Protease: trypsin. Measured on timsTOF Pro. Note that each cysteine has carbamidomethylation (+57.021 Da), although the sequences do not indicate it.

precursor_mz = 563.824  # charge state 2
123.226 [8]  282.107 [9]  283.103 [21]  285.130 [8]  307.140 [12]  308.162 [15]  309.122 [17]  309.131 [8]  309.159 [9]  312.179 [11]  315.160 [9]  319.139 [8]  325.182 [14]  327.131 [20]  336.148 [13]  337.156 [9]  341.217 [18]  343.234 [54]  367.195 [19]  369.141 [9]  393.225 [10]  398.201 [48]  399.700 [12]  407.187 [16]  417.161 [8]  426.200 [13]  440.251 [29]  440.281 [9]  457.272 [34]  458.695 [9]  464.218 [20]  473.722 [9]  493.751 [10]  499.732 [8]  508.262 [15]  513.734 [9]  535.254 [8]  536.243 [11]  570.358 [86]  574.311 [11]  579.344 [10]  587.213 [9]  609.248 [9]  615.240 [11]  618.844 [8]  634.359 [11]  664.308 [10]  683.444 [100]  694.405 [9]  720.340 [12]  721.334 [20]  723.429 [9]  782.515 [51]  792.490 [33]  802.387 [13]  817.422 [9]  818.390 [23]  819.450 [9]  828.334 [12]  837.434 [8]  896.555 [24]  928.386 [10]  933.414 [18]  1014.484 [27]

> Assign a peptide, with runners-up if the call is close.
ETNVLLNPVK
Chance of being right: 99%
Next best: none close

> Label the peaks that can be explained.
mz,ion
683.444,y6
570.358,y5
343.234,y3
782.515,y7
457.272,y4
440.251,y4-NH3
896.555,y8
327.131,b3-H2O
341.217,internal-LLN
426.200,b4-H2O

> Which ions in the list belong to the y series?
y3, y4, y5, y6, y7 and y8.

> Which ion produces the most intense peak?
m/z 683.444 corresponds to y6, i.e. the last 6 residues (LLNPVK), charge 1+.

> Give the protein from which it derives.
Complement C3 (c3, P98093, Oncorhynchus mykiss), residues 921 to 930; it is shared, with other genes numbering 1.

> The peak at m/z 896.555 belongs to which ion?
The peak at m/z 896.555 is the ion y8, which here means the last 8 residues (NVLLNPVK), charge 1+.